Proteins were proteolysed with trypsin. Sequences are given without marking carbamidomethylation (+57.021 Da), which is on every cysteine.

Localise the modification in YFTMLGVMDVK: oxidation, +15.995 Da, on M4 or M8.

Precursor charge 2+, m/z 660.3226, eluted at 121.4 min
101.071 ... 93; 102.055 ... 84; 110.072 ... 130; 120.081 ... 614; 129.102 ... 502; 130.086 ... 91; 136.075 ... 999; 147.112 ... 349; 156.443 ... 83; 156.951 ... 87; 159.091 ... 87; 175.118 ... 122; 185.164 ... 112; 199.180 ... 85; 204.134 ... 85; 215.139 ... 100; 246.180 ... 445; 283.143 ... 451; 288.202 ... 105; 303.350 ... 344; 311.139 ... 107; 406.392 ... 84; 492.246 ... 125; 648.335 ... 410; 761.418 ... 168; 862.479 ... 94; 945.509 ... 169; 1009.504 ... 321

It is on M4, making the peptide YFTM(ox)LGVMDVK. On the basis of y(4) at 492.246, y(6) at 648.335 and y(7) at 761.418, the site that fits is M4, not M8.

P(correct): 0.99
Labelled peaks:
- imm F, 120.081
- y(1)-H2O, 129.102
- y(1)-NH3, 130.086
- imm Y, 136.075
- y(1), 147.112
- y(2), 246.180
- a(2), 283.143
- b(2), 311.139
- y(4), 492.246
- y(6), 648.335
- y(7), 761.418
- y(9)-CH4SO, 945.509
- y(9), 1009.504